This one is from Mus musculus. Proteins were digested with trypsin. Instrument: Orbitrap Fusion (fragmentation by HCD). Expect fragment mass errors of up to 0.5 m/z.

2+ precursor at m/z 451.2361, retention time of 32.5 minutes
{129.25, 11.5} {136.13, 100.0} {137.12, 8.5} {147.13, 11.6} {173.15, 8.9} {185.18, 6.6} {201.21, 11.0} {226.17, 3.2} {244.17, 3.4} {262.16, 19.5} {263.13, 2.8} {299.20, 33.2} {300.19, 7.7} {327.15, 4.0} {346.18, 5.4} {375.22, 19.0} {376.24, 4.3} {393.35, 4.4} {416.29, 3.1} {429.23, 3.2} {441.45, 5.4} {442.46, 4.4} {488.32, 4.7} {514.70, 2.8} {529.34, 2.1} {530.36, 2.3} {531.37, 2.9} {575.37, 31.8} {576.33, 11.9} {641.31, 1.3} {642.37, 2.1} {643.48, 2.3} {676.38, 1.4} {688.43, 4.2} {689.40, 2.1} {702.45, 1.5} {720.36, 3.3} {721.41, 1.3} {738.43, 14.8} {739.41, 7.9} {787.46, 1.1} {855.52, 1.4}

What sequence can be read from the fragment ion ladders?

Since the precursor at m/z 451.2361 has charge 2+, its neutral mass is 900.458 Da.

y fragments, read from the C-terminus, starting with one water and one proton (19.018):
y1 147.13: +128.11 = K/Q
y2 262.16: +115.03 = D
y3 375.22: +113.06 = L/I
y4 488.32: +113.10 = L/I
y5 575.37: +87.05 = S
y6 738.43: +163.06 = Y
Between the last y ion and the whole peptide (MH+): 163.03 = Y

The match is YYSILDK (calculated mass 900.459 Da). These steps cannot tell L from I or K from Q.

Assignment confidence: confident, 99%
Peak assignments:
129.25 → y1-H2O
147.13 → y1
244.17 → y2-H2O
262.16 → y2
299.20 → a2
327.15 → b2
375.22 → y3
376.24 → y3 isotope
488.32 → y4
575.37 → y5
576.33 → y5 isotope
720.36 → y6-H2O
738.43 → y6
739.41 → y6 isotope